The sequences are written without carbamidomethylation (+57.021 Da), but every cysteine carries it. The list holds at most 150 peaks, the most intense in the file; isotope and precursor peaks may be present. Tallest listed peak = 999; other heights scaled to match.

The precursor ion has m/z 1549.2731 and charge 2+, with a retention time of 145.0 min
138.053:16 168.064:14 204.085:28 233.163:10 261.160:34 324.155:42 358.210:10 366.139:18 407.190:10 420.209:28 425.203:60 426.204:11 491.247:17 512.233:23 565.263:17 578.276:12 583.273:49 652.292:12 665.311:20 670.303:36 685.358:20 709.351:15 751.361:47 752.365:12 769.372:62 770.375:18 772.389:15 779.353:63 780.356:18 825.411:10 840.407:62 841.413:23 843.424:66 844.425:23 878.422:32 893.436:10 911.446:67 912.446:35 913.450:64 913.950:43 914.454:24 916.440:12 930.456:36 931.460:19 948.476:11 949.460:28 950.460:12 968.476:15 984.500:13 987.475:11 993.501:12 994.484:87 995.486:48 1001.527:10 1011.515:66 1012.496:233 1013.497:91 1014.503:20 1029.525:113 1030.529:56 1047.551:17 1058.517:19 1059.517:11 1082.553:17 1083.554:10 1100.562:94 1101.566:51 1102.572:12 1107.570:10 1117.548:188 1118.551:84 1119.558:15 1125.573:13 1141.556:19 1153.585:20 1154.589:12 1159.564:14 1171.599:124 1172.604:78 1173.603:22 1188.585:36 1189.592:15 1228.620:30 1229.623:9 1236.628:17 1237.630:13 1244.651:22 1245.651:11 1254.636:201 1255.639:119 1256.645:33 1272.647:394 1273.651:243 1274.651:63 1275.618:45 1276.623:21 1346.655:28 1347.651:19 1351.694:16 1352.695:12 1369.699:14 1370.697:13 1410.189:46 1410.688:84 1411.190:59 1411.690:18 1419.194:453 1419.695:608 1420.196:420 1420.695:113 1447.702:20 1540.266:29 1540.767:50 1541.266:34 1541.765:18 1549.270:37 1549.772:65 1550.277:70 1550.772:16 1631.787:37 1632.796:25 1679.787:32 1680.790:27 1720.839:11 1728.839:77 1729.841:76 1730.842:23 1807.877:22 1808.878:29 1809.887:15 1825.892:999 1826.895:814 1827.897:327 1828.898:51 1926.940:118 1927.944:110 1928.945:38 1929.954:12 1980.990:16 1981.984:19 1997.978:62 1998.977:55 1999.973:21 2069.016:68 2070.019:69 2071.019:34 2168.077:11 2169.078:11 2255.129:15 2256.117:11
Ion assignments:
420.21	y4
491.25	y5 +A
578.28	y6 +S
665.31	y7 +S
779.35	y8 +N
878.42	y9 +V
949.46	y10 +A
1117.55	y12 +PA
1188.59	y13 +A
1275.62	y14 +S
1346.66	y15 +A
1447.70	y16 +T
1631.79	y18 +PS
1728.84	y19 +P
1825.89	y20 +P
913.45	y20^2+
1926.94	y21 +T
1997.98	y22 +A
2069.02	y23 +A
2168.08	y24 +V
2255.13	y25 +S
1419.19	y31^2+
261.16	b2 +IF
358.21	b3 +P
685.36	b6 +PET
772.39	b7 +S
843.42	b8 +A
930.46	b9 +S
1029.53	b10 +V
1100.56	b11 +A
1171.60	b12 +A
1272.65	b13 +T
1369.70	b14 +P
1980.99	b21
1807.88	y20-H2O
1808.88	y20-NH3
1410.19	y31-H2O^2+
825.41	b8-H2O
1011.52	b10-H2O
1082.55	b11-H2O
1153.59	b12-H2O
1254.64	b13-H2O
1351.69	b14-H2O
233.16	a2
1001.53	a10
1244.65	a13
1540.27	p-H2O^2+
1549.27	p^2+
324.16	int PPE
425.20	int PPET
512.23	int PPETS
583.27	int PPETSA
426.20	int PPET isotope
780.36	y8 isotope
844.43	b8 isotope
913.95	y20^2+ isotope
914.45	y20^2+ 2nd isotope
931.46	b9 isotope
950.46	y10 isotope
1030.53	b10 isotope
1083.55	b11-H2O isotope
1101.57	b11 isotope
1102.57	b11 2nd isotope
1118.55	y12 isotope
1119.56	y12 2nd isotope
1154.59	b12-H2O isotope
1172.60	b12 isotope
1173.60	b12 2nd isotope
1189.59	y13 isotope
1245.65	a13 isotope
1255.64	b13-H2O isotope
1256.65	b13-H2O 2nd isotope
1273.65	b13 isotope
1274.65	b13 2nd isotope
1276.62	y14 isotope
1347.65	y15 isotope
1352.70	b14-H2O isotope
1370.70	b14 isotope
1410.69	y31-H2O^2+ isotope
1411.19	y31-H2O^2+ 2nd isotope
1411.69	y31-H2O^2+ 3rd isotope
1419.70	y31^2+ isotope
1420.20	y31^2+ 2nd isotope
1420.70	y31^2+ 3rd isotope
1540.77	p-H2O^2+ isotope
1541.27	p-H2O^2+ 2nd isotope
1541.77	p-H2O^2+ 3rd isotope
1549.77	p^2+ isotope
1550.28	p^2+ 2nd isotope
1550.77	p^2+ 3rd isotope
1632.80	y18 isotope
1729.84	y19 isotope
1730.84	y19 2nd isotope
1809.89	y20-NH3 isotope
1826.90	y20 isotope
1827.90	y20 2nd isotope
1828.90	y20 3rd isotope
1927.94	y21 isotope
1928.95	y21 2nd isotope
1929.95	y21 3rd isotope
1981.98	b21 isotope
1998.98	y22 isotope
1999.97	y22 2nd isotope
2070.02	y23 isotope
2071.02	y23 2nd isotope
2169.08	y24 isotope
2256.12	y25 isotope
ID: IFPPETSASVAATPPPSTASAPAAVNSSASADK
Match confidence: 99%
PTMs: none | Error: +2.1 ppm | Bond coverage: 24 of 32 | From protein: Poly [ADP-ribose] polymerase 1 (PARP1, P09874) | Protein's organism: Homo sapiens

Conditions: This sample is of Homo sapiens origin. Protein digestion was performed with trypsin. Tandem mass spectra were obtained by HCD.